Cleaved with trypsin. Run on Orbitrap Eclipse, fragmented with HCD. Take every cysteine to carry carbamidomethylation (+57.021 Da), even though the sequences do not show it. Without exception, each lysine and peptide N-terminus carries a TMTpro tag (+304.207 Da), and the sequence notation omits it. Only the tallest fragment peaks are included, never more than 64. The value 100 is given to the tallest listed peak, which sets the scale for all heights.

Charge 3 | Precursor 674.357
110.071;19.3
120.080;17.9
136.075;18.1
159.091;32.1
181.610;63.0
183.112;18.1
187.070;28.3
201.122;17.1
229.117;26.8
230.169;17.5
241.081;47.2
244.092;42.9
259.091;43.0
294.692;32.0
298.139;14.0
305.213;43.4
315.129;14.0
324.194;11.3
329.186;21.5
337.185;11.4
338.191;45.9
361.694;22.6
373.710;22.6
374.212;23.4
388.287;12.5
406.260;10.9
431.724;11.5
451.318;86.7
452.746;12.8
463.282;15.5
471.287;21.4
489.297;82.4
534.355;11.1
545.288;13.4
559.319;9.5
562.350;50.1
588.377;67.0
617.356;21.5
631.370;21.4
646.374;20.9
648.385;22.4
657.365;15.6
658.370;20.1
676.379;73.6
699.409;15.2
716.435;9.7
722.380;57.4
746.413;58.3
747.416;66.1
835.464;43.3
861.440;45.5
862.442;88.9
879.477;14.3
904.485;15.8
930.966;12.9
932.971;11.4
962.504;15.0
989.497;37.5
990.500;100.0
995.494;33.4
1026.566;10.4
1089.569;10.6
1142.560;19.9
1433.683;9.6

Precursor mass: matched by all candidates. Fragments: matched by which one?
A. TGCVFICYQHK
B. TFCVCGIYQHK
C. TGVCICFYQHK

Selected: C, TGVCICFYQHK. b and y ions matched: 9 for A, 7 for B and 13 for C.

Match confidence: very high
Fragment ions:
y1: 451.32
y2: 588.38
b4: 722.38
b3: 562.35
whole tag: 305.21
b5: 835.46
b6: 995.49
y2²⁺: 294.69
b7: 1142.56
Imm-H: 110.07
Imm-Y: 136.08
Imm-F: 120.08
b2: 463.28
y3-NH3: 699.41
a3: 534.36
b1: 406.26
y5: 1026.57
y3: 716.44
b9: 1433.68